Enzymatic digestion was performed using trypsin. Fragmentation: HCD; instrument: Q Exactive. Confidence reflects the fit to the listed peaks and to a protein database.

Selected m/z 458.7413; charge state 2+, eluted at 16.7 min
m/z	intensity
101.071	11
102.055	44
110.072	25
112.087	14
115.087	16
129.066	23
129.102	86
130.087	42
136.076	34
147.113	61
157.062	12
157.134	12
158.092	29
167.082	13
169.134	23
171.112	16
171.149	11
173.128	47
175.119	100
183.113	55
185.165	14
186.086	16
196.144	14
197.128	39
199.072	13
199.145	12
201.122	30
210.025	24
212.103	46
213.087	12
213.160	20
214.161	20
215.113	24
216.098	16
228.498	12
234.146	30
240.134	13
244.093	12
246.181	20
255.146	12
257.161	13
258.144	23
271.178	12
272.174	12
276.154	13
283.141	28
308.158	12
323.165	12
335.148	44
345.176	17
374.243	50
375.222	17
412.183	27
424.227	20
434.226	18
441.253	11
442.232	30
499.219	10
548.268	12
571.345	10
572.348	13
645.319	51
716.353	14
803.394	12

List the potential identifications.
LSAPNAESK (prob. 0.99)

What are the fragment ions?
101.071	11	n/a
102.055	44	imm(E)
110.072	25	n/a
112.087	14	n/a
115.087	16	n/a
129.066	23	n/a
129.102	86	y1-H2O
130.087	42	y1-NH3
136.076	34	n/a
147.113	61	y1
157.062	12	n/a
157.134	12	n/a
158.092	29	n/a
167.082	13	n/a
169.134	23	n/a
171.112	16	n/a
171.149	11	n/a
173.128	47	a2
175.119	100	n/a
183.113	55	b2-H2O
185.165	14	n/a
186.086	16	n/a
196.144	14	n/a
197.128	39	n/a
199.072	13	n/a
199.145	12	n/a
201.122	30	b2
210.025	24	n/a
212.103	46	n/a
213.087	12	n/a
213.160	20	n/a
214.161	20	n/a
215.113	24	n/a
216.098	16	n/a
228.498	12	n/a
234.146	30	y2
240.134	13	n/a
244.093	12	n/a
246.181	20	n/a
255.146	12	n/a
257.161	13	n/a
258.144	23	n/a
271.178	12	n/a
272.174	12	n/a
276.154	13	n/a
283.141	28	int APN
308.158	12	n/a
323.165	12	y6^2+
335.148	44	n/a
345.176	17	y3-H2O
374.243	50	n/a
375.222	17	n/a
412.183	27	int PNAE
424.227	20	n/a
434.226	18	y4
441.253	11	n/a
442.232	30	n/a
499.219	10	n/a
548.268	12	y5
571.345	10	n/a
572.348	13	n/a
645.319	51	y6
716.353	14	y7
803.394	12	y8

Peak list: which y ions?
y1, y2, y4, y5, y6, y7 and y8.

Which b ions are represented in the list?
b2.

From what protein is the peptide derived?
Sarcolemmal membrane-associated protein (CG17494-RB, B5RJH6), residues 746 to 754 (not unique: other genes encoding it, 1).